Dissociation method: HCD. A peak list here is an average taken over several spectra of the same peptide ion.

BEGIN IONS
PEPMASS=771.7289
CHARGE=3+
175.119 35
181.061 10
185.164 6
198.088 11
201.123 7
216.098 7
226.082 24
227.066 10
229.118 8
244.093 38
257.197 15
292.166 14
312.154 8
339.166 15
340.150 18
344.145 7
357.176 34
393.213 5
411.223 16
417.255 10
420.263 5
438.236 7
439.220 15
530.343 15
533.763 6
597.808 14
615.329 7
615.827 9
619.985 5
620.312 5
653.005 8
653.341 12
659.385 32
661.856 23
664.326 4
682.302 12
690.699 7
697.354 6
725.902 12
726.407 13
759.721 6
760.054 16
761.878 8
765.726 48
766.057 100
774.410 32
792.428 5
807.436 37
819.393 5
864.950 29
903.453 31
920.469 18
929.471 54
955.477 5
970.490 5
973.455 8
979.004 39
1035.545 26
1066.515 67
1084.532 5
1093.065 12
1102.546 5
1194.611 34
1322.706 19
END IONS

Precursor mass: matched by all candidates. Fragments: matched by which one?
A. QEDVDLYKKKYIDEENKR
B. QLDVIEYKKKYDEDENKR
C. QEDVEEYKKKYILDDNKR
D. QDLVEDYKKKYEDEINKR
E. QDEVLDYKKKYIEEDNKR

QDLVEDYKKKYEDEINKR, listed as D. Matches among the b and y ions: 12 for A, 6 for B, 4 for C, 21 for D and 15 for E.

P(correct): 99%
Fragment annotation: y1 175.119, internal DL-CO 201.123, a2 216.098, b2-H2O 226.082, b2-NH3 227.066, internal DL 229.118, b2 244.093, internal KK 257.197, internal YK 292.166, b3-H2O 339.166, b3-NH3 340.150, internal VED 344.145, b3 357.176, y3 417.255, internal YKK 420.263, b4-H2O 438.236, b4-NH3 439.220, y4 530.343, y8^2+ 533.763, y9^2+ 597.808, b10-H2O^2+ 615.329, b10-NH3^2+ 615.827, y15^3+ 653.005, y10-NH3^2+ 653.341, y5 659.385, y10^2+ 661.856, b6-H2O 682.302, y16^3+ 690.699, b11-NH3^2+ 697.354, y11^2+ 725.902, y11^2+ 13C 726.407, b12-NH3^2+ 761.878, prec-H2O^3+ 765.726, prec-NH3^3+ 766.057, y6 774.410, y12^2+ 807.436, b13-NH3^2+ 819.393, y13^2+ 864.950, y7 903.453, y14-H2O^2+ 920.469, y14^2+ 929.471, y15-NH3^2+ 970.490, b8-H2O 973.455, y15^2+ 979.004, y16^2+ 1035.545, y8 1066.515, y17^2+ 1093.065, b9-NH3 1102.546, y9 1194.611, y10 1322.706